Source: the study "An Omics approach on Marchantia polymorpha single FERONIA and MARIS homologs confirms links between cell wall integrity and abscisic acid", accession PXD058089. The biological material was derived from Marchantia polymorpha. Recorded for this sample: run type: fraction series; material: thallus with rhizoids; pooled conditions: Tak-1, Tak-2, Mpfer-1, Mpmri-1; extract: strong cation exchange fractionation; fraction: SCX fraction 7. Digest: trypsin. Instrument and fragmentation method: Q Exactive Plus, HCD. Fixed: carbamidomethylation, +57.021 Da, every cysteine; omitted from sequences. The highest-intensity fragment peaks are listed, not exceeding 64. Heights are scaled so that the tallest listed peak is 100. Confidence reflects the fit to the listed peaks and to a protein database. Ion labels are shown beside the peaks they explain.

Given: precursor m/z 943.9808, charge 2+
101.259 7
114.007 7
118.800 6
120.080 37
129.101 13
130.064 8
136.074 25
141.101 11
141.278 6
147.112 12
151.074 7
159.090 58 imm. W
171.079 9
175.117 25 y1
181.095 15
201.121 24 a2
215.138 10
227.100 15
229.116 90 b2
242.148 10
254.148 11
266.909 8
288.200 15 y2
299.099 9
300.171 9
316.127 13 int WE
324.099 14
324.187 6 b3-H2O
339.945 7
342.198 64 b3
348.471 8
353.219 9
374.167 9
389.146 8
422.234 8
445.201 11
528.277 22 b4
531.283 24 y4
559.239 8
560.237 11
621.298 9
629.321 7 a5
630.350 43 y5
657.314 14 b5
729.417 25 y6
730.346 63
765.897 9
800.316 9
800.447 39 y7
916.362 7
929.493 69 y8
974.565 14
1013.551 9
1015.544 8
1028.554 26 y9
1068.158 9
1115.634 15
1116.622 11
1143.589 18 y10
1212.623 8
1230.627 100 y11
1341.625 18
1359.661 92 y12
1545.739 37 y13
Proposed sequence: DLLWESDVEAVVNEIR
Estimated confidence: 0.99
Other candidates: nothing close
Modifications: none
Molecular formula: C83H131N21O29
Monoisotopic mass: 1885.9422 Da
Bond coverage: 13 of 15
Observed mass: 1885.947 Da